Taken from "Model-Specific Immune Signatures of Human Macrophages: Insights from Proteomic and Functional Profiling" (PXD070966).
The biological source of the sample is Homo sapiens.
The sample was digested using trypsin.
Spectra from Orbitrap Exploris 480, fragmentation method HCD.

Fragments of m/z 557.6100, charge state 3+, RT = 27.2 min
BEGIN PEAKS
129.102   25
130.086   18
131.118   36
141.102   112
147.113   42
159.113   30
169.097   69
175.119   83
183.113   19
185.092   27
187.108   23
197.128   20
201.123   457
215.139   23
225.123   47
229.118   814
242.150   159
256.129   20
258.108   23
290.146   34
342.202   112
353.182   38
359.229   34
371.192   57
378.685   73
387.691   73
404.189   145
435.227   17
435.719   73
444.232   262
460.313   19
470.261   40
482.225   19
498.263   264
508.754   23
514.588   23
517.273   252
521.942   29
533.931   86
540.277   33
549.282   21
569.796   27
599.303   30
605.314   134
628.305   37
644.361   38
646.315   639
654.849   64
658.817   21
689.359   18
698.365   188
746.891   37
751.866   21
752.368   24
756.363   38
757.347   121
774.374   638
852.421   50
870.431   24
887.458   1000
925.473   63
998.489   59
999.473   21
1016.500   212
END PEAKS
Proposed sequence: not identified